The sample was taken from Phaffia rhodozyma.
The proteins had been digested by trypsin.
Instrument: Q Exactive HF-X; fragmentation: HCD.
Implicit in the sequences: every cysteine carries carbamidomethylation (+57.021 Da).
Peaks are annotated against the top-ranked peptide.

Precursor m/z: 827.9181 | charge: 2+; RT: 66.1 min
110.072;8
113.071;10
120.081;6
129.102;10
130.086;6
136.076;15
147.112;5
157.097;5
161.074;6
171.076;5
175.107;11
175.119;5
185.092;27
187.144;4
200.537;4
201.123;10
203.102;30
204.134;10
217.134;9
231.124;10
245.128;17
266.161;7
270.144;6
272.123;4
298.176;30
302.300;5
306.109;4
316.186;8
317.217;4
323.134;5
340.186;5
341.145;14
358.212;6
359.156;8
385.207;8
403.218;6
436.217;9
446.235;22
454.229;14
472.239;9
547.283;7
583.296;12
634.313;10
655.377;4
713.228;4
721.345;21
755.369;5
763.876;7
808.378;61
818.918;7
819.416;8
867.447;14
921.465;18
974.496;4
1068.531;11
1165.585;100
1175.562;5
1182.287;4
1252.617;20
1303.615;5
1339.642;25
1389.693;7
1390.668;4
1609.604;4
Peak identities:
| m/z | ion |
|---|---|
| 175.119 | y1 |
| 446.235 | y4 |
| 547.283 | y5 |
| 634.313 | y6 |
| 721.345 | y7 |
| 808.378 | y8 |
| 921.465 | y9 |
| 1068.531 | y10 |
| 1165.585 | y11 |
| 583.296 | y11++ |
| 1252.617 | y12 |
| 1339.642 | y13 |
| 203.102 | b2 |
| 316.186 | b3 |
| 403.218 | b4 |
| 185.092 | b2-H2O |
| 298.176 | b3-H2O |
| 385.207 | b4-H2O |
| 472.239 | b5-H2O |
| 175.107 | a2 |
| 818.918 | precursor-H2O++ |
| 201.123 | int. LS |
| 217.134 | int. PF-CO |
| 245.128 | int. PF |
| 272.123 | int. SSP |
| 358.212 | int. PFI |
| 120.081 | immonium F |
| 819.416 | precursor-H2O++ isotope |
Top candidate: TTLSSPFISSSTPSSR, probability 99%
Mass error: +0.4 ppm
Share of listed intensity explained: 67%
Bond coverage: 12 of 15